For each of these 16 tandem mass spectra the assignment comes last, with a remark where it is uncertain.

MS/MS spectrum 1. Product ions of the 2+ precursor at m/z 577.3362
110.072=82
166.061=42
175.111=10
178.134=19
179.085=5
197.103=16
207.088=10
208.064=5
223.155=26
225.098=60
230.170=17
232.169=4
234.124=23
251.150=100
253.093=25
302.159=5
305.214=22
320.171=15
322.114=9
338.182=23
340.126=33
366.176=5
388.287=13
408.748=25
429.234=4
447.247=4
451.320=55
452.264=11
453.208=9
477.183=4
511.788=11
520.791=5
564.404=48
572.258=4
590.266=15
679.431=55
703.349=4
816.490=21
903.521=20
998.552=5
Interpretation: LHSHDIK[+304.2071] - confident
Formula: C45[13C]7H85N13[15N]2O14
Source protein: Stromal cell-derived factor 2-like protein 1 (SDF2L1, Q9HCN8)
Protein positions: 53-59
Precursor neutral mass: 1152.658 Da
What each peak is:
y1 451.320
y2 564.404
y3 679.431
y4 816.490
y4^2+ 408.748
y5 903.521
y5^2+ 452.264
y6^2+ 520.791
b2 251.150
b3 338.182
b5 590.266
b6 703.349
y6-H2O^2+ 511.788
b3-H2O 320.171
b5-H2O 572.258
a2 223.155
internal HS-CO 197.103
internal HS-H2O 207.088
internal HS 225.098
internal HD 253.093
internal SHD-H2O 322.114
internal SHD 340.126
internal HDI 366.176
internal SHDI 453.208
internal HSHD 477.183
immonium H 110.072
intact tag 305.214

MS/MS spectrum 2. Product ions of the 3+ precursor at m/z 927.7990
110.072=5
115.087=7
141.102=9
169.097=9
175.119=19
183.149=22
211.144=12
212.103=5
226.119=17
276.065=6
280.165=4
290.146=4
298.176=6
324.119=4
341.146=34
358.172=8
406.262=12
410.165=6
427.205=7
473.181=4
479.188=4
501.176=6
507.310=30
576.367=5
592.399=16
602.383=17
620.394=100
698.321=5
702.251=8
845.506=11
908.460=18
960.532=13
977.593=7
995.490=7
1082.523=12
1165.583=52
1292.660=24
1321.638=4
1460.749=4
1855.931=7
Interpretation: [+304.2071]-TTLPQDC[+57.0215]SNPAPLSSPLN[+0.9840]GVHDR - probable
Formula: C111[13C]7H190N32[15N]2O41S
Source protein: Beta-galactosidase (GLB1, P16278)
Protein positions: 420-442
Precursor neutral mass: 2780.375 Da
What each peak is:
y1 175.119
y2 290.146
y3 427.205
y6 698.321
y8 908.460
y9 995.490
y10 1082.523
y12 1292.660
y14 1460.749
b1 406.262
b2 507.310
b3 620.394
b5 845.506
b6 960.532
b9 1321.638
b3-H2O 602.383
b15-H2O 1855.931
a3 592.399
internal PA-CO 141.102
internal PA 169.097
internal LP-CO 183.149
internal LP 211.144
internal NP 212.103
internal PQ 226.119
internal DC[+57.0215] 276.065
internal PLS-H2O 280.165
internal PLS 298.176
internal PQD 341.146
internal PQDC[+57.0215] 501.176
internal PQDC[+57.0215]SN 702.251
immonium H 110.072

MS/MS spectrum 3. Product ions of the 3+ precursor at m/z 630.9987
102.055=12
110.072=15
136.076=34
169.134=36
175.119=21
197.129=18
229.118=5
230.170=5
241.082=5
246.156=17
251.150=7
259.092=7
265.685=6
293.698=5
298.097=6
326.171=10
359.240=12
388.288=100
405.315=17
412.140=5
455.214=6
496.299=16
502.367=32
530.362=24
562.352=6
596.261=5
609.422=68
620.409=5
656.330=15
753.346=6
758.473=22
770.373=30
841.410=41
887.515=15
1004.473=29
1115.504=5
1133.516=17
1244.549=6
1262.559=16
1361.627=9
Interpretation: K[+304.2071]PVEEYANC[+57.0215]HLAR - probable or [+304.2071]-KPVEEYANC[+57.0215]HLAR - unlikely
Positional isomers that this scan does not fully resolve.
Formula: C76[13C]7H132N22[15N]2O24S
Source protein: Serotransferrin (TF, P02787)
Protein positions: 588-600
Precursor neutral mass: 1889.974 Da
What each peak is, taking the likeliest candidate:
y1 175.119
y2 246.156
y3 359.240
y4 496.299
y5 656.330
y6 770.373
y7 841.410
y8 1004.473
y9 1133.516
y10 1262.559
y11 1361.627
b2 530.362
b2^2+ 265.685
b4 758.473
b5 887.515
y6-NH3 753.346
y9-H2O 1115.504
y10-H2O 1244.549
a1 405.315
a2 502.367
internal PV-CO 169.134
internal PV 197.129
internal VE 229.118
internal EE-H2O 241.082
internal HL 251.150
internal EE 259.092
internal C[+57.0215]H 298.097
internal PVE 326.171
internal NC[+57.0215]H 412.140
internal PVEE 455.214
immonium E 102.055
immonium H 110.072
immonium Y 136.076

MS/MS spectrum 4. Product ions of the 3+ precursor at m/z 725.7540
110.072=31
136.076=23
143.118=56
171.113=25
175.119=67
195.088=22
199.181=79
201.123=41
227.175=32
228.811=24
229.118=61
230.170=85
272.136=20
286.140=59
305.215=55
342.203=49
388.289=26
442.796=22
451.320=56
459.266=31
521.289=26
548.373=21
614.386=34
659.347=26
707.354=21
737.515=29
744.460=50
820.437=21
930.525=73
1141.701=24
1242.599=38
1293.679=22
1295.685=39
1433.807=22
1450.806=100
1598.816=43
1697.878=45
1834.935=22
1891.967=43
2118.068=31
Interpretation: [+304.2071]-K[+304.2071]FWAYEQYK[+304.2071] - probable
Formula: C87[13C]21H158N16[15N]6O24
Source protein: Mitochondrial adenyl nucleotide antiporter SLC25A24 (SLC25A24, Q6NUK1)
Protein positions: 268-276
Precursor neutral mass: 2174.240 Da
What each peak is:
y1 451.320
y2 614.386
b1 737.515
b2^2+ 442.796
b4 1141.701
b6 1433.807
immonium Y 136.076
intact tag 305.215

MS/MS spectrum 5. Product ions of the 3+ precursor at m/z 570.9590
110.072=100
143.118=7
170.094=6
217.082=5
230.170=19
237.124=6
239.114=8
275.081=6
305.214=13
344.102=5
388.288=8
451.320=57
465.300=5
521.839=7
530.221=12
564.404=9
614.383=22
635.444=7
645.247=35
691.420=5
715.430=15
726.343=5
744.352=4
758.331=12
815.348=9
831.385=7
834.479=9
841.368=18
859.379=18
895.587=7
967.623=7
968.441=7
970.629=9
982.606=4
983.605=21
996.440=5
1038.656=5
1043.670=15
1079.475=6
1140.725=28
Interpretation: DEREDITHTYK[+304.2071] - confident
Formula: C67[13C]7H116N18[15N]2O26
Source protein: Protein-glutamine gamma-glutamyltransferase 2 (TGM2, P21980)
Protein positions: 434-444
Precursor neutral mass: 1709.855 Da
What each peak is:
y1 451.320
y2 614.383
y3 715.430
b4 530.221
b5 645.247
b6 758.331
b7 859.379
b8 996.440
y4-H2O 834.479
b7-H2O 841.368
b9-H2O 1079.475
a2 217.082
a7 831.385
a8 968.441
internal TH 239.114
immonium H 110.072
intact tag 305.214

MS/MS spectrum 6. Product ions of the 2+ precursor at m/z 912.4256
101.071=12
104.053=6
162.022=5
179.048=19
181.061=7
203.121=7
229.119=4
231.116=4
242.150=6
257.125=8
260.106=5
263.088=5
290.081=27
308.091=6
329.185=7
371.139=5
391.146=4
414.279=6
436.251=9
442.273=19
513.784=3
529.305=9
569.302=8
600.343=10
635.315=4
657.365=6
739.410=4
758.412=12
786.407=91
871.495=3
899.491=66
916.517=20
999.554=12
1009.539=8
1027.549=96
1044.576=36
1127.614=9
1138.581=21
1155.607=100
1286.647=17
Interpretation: [+304.2071]-HSAGELQQMMVEC[+57.0215] - confident
Formula: C68[13C]7H123N19[15N]2O25S3
Source protein: Carnitine O-palmitoyltransferase 2, mitochondrial (CPT2, P23786)
Protein positions: 523-535
Precursor neutral mass: 1822.837 Da
What each peak is:
y1 179.048
y2 308.091
b1 442.273
b2 529.305
b3 600.343
b4 657.365
b5 786.407
b6 899.491
b7 1027.549
b8 1155.607
b9 1286.647
y2-H2O 290.081
b7-H2O 1009.539
b8-NH3 1138.581
b8-H2O^2+ 569.302
b9-NH3^2+ 635.315
a1 414.279
a5 758.412
a6 871.495
a7 999.554
a8 1127.614
internal MV-CO 203.121
internal VE 229.119
internal MV 231.116
internal LQ 242.150
internal QQ 257.125
internal QM 260.106
internal MM 263.088
internal QMM 391.146
immonium Q 101.071
immonium M 104.053

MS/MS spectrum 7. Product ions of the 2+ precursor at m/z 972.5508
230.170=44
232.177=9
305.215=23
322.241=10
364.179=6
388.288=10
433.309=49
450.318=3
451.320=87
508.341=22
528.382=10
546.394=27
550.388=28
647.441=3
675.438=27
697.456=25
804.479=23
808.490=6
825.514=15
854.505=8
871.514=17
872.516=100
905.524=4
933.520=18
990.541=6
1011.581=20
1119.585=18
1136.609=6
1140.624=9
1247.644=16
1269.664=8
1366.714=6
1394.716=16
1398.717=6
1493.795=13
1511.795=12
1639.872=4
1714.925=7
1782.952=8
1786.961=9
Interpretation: K[+304.2071]LEEEGEQFVK[+304.2071] - probable
Formula: C75[13C]14H144N16[15N]4O27
Source protein: Sterol carrier protein 2 (SCP2, P22307)
Protein positions: 443-453
Precursor neutral mass: 1943.087 Da
What each peak is:
y1 451.320
y2 550.388
y3 697.456
y4 825.514
y6 1011.581
y7 1140.624
y8 1269.664
y9 1398.717
y10 1511.795
b2 546.394
b3 675.438
b4 804.479
b5 933.520
b6 990.541
b7 1119.585
b8 1247.644
b9 1394.716
b10 1493.795
y1-H2O 433.309
y4-NH3 808.490
b2-H2O 528.382
a3 647.441
a5 905.524
a9 1366.714
intact tag 305.215

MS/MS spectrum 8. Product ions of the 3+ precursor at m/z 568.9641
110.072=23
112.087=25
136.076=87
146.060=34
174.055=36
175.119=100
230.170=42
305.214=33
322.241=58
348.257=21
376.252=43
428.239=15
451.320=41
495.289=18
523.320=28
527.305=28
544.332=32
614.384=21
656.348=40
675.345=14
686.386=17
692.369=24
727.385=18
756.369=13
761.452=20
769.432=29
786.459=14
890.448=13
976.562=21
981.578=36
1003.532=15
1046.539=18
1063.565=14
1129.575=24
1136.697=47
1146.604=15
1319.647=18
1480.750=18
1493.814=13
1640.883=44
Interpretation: [+304.2071]-W[+3.9949]M[+15.9949]NYLEVNRR - probable
Formula: C68[13C]7H118N20[15N]2O21S
Source protein: Long-chain-fatty-acid--CoA ligase 4 (ACSL4, O60488)
Protein positions: 125-134
Precursor neutral mass: 1703.870 Da
What each peak is:
y1 175.119
y4 544.332
y6 786.459
y8 1063.565
b1 495.289
b3 756.369
y3-NH3 428.239
y4-NH3 527.305
y5-NH3 656.348
y6-NH3 769.432
y8-NH3 1046.539
y9-CH4SO 1146.604
b3-CH4SO 692.369
immonium R-NH3 112.087
immonium Y 136.076
intact tag 305.214

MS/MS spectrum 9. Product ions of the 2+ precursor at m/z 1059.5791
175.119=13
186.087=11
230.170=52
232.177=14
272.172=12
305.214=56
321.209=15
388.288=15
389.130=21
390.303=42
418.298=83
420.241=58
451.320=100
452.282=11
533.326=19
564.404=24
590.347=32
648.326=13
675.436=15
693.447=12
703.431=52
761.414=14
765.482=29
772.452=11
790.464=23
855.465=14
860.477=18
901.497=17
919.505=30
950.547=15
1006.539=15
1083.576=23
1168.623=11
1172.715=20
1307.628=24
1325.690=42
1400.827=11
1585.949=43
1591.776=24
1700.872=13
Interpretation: [+304.2071]-IYP[+15.9949]VPYDQEELK[+304.2071] - possible
Precursor neutral mass: 2117.144 Da
What each peak is:
y1 451.320
y2 564.404
y3 693.447
y5 950.547
y8 1325.690
y11 1700.872
b1 418.298
b7 1168.623
y3-H2O 675.436
a1 390.303
intact tag 305.214

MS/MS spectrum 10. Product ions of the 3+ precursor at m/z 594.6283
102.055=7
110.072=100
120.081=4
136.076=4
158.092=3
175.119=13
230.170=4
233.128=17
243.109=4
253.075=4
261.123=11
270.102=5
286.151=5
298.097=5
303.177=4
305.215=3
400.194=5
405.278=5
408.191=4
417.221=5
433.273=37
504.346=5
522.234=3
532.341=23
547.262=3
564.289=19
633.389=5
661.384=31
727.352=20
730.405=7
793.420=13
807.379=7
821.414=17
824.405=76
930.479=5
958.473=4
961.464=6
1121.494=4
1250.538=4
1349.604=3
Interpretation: [+304.2071]-QVEC[+57.0215]HPYFNQR - confident
Formula: C72[13C]7H117N21[15N]2O22S
Precursor neutral mass: 1780.863 Da
What each peak is:
y1 175.119
y2 303.177
y3 417.221
y4 564.289
y5 727.352
y6 824.405
y7 961.464
y8 1121.494
y9 1250.538
y10 1349.604
b1 433.273
b2 532.341
b3 661.384
b4 821.414
b5 958.473
y1-NH3 158.092
y2-NH3 286.151
y3-NH3 400.194
y4-NH3 547.262
y6-NH3 807.379
a1 405.278
a2 504.346
a3 633.389
a4 793.420
a5 930.479
internal PY-CO 233.128
internal NQ 243.109
internal PY 261.123
internal C[+57.0215]H-CO 270.102
internal C[+57.0215]H 298.097
internal PYF 408.191
internal PYFN 522.234
immonium E 102.055
immonium H 110.072
immonium F 120.081
immonium Y 136.076
intact tag 305.215

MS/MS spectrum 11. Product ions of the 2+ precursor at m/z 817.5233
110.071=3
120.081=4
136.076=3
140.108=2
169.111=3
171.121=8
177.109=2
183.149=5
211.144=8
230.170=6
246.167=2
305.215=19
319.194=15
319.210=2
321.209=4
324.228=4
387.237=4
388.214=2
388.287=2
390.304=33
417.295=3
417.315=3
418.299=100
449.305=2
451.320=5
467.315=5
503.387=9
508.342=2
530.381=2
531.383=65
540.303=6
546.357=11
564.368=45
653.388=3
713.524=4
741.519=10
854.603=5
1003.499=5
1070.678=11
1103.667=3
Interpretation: [+304.2071]-IIPLLTDP[+15.9949]K[+304.2071] - probable
Formula: C64[13C]14H134N12[15N]4O20
Source protein: Epoxide hydrolase 1 (EPHX1, P07099)
Protein positions: 160-168
Precursor neutral mass: 1633.032 Da
What each peak is:
y1 451.320
y2 564.368
y7 1103.667
b1 418.299
b2 531.383
b4 741.519
b5 854.603
b7 1070.678
y2-H2O 546.357
a1 390.304
a2 503.387
a4 713.524
internal IP-CO 183.149
internal IP 211.144
internal IPL 324.228
internal PLLTD 540.303
intact tag 305.215

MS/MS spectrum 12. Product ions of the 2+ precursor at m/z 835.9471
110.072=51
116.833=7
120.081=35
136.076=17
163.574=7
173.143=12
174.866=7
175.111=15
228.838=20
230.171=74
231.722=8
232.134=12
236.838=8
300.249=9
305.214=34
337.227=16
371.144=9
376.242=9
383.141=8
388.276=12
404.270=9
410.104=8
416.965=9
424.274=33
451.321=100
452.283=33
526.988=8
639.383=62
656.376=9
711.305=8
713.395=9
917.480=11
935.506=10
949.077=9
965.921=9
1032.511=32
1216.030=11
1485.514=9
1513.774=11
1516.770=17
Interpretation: [+304.2071]-FGFGFGN[+0.9840]GMK[+304.2071] - probable
Formula: C66[13C]14H117N13[15N]4O19S
Source protein: A-kinase anchor protein 8-like (AKAP8L, Q9ULX6)
Protein positions: 248-257
Precursor neutral mass: 1669.880 Da
What each peak is:
y1 451.321
y3 639.383
b1 452.283
b3 656.376
b4 713.395
b6 917.480
b7 1032.511
immonium F 120.081
intact tag 305.214

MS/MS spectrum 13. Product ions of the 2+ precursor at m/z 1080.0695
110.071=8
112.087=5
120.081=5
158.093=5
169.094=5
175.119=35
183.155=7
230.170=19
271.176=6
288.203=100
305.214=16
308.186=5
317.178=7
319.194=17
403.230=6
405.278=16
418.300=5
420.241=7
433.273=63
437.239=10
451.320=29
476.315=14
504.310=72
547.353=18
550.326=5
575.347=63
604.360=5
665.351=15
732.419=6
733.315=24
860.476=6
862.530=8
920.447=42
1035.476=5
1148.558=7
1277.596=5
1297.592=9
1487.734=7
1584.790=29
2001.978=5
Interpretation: [+304.2071]-QAAPPIELDAVW[+31.9898]EDIR - probable
Formula: C90[13C]7H152N22[15N]2O31
Source protein: Pre-mRNA-processing factor 40 homolog A (PRPF40A, O75400)
Protein positions: 756-771
Precursor neutral mass: 2158.124 Da
What each peak is:
y1 175.119
y2 288.203
y3 403.230
y7 920.447
y8 1035.476
y9 1148.558
y10 1277.596
y12 1487.734
y13 1584.790
b1 433.273
b2 504.310
b3 575.347
y1-NH3 158.093
y2-NH3 271.176
y5-NH3 733.315
a1 405.278
a2 476.315
a3 547.353
internal PPIE 437.239
internal PPIEL 550.326
internal PPIELD 665.351
immonium R-NH3 112.087
intact tag 305.214

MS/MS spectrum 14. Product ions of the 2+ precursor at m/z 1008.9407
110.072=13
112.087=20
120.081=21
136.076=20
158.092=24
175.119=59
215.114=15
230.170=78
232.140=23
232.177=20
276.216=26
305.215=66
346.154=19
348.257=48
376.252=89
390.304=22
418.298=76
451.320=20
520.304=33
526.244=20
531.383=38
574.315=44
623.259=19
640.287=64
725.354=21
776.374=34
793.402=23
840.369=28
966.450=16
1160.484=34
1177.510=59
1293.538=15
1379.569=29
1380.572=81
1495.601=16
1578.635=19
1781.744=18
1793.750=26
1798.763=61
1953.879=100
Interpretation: [+304.2071]-AM[+15.9949]DSDW[+3.9949]FAENYMGR - likely
Precursor neutral mass: 2015.867 Da
What each peak is:
y1 175.119
y2 232.140
y4 526.244
y5 640.287
y11 1379.569
b1 376.252
b5 840.369
b7 1177.510
y1-NH3 158.092
y2-NH3 215.114
y3-NH3 346.154
y5-NH3 623.259
y9-NH3 1160.484
b3-CH4SO 574.315
b5-CH4SO 776.374
b6-CH4SO 966.450
a1 348.257
immonium R-NH3 112.087
immonium F 120.081
immonium Y 136.076
intact tag 305.215

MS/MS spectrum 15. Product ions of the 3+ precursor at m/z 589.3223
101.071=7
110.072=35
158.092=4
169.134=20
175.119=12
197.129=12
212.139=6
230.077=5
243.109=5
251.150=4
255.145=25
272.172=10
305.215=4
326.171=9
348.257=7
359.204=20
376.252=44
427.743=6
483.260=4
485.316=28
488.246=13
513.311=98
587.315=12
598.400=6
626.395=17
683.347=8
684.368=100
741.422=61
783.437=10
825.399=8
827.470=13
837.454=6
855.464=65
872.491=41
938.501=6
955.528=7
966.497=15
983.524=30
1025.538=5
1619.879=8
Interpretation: [+304.2071]-AHLDNQVPVESPR - confident
Formula: C70[13C]7H125N21[15N]2O24
Source protein: Small ribosomal subunit protein mS29 (DAP3, P51398)
Protein positions: 34-46
Precursor neutral mass: 1764.945 Da
What each peak is:
y1 175.119
y2 272.172
y3 359.204
y4 488.246
y5 587.315
y6 684.368
y7 783.437
y9 1025.538
b1 376.252
b2 513.311
b3 626.395
b4 741.422
b5 855.464
b6 983.524
y1-NH3 158.092
y2-NH3 255.145
b5-H2O 837.454
b6-NH3 966.497
b6-H2O^2+ 483.260
a1 348.257
a2 485.316
a3 598.400
a5 827.470
a6 955.528
internal VP-CO 169.134
internal VP 197.129
internal DN 230.077
internal NQ 243.109
internal HL 251.150
internal PVE 326.171
immonium Q 101.071
immonium H 110.072
intact tag 305.215

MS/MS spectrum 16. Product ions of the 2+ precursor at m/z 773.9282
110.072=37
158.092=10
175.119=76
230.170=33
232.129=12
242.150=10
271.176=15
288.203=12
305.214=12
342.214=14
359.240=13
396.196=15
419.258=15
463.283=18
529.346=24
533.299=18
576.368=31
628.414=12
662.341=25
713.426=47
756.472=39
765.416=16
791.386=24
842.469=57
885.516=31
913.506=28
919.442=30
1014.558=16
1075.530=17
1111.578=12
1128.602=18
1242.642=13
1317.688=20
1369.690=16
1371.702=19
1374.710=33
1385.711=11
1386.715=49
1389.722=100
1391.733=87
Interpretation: [+304.2071]-NNEEQVGLAIR - confident
Formula: C59[13C]7H112N18[15N]2O22
Precursor neutral mass: 1545.842 Da
What each peak is:
y1 175.119
y2 288.203
y3 359.240
y5 529.346
y6 628.414
y7 756.472
y8 885.516
y9 1014.558
y10 1128.602
b1 419.258
b2 533.299
b3 662.341
b4 791.386
b5 919.442
b7 1075.530
y1-NH3 158.092
y2-NH3 271.176
y3-NH3 342.214
y10-NH3 1111.578
parent-NH3^2+ 765.416
internal GLA 242.150
intact tag 305.214

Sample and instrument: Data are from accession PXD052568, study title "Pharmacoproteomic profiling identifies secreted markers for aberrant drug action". The sample analysed here came from Homo sapiens. Digestion was done with trypsin.